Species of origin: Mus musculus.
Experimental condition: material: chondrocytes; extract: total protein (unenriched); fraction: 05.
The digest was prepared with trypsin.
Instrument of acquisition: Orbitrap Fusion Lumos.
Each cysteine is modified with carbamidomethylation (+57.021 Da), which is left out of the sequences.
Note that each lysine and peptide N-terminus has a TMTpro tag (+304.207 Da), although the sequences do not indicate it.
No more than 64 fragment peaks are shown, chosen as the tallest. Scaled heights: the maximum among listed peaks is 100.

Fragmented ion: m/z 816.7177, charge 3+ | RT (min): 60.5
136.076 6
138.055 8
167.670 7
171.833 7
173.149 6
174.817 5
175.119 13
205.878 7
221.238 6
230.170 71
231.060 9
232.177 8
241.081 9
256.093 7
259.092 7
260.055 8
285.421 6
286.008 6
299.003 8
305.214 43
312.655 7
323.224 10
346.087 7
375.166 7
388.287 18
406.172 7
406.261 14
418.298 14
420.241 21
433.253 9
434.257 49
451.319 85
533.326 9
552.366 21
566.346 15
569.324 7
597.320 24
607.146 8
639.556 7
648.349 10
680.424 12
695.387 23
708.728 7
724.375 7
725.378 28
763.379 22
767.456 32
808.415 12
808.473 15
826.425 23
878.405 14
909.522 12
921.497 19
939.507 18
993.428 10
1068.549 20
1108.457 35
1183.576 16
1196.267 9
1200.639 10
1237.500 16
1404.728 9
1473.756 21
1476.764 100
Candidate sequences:
- LDDDDDDEEESVSQTK, 99%
Bond coverage: 12 of 15 | Stretches of unproven order: E9-V12
Fragment ions:
136.076 6 none
138.055 8 none
167.670 7 none
171.833 7 none
173.149 6 none
174.817 5 none
175.119 13 none
205.878 7 none
221.238 6 none
230.170 71 none
231.060 9 none
232.177 8 none
241.081 9 none
256.093 7 none
259.092 7 none
260.055 8 none
285.421 6 none
286.008 6 none
299.003 8 none
305.214 43 whole tag
312.655 7 none
323.224 10 none
346.087 7 internal DDD
375.166 7 none
388.287 18 none
406.172 7 none
406.261 14 none
418.298 14 b1
420.241 21 none
433.253 9 none
434.257 49 none
451.319 85 y1
533.326 9 b2
552.366 21 y2
566.346 15 none
569.324 7 none
597.320 24 y8-H2O++
607.146 8 none
639.556 7 none
648.349 10 b3
680.424 12 y3
695.387 23 none
708.728 7 none
724.375 7 none
725.378 28 none
763.379 22 b4
767.456 32 y4
808.415 12 none
808.473 15 none
826.425 23 none
878.405 14 b5
909.522 12 none
921.497 19 none
939.507 18 none
993.428 10 b6
1068.549 20 none
1108.457 35 b7
1183.576 16 none
1196.267 9 none
1200.639 10 none
1237.500 16 b8
1404.728 9 none
1473.756 21 none
1476.764 100 none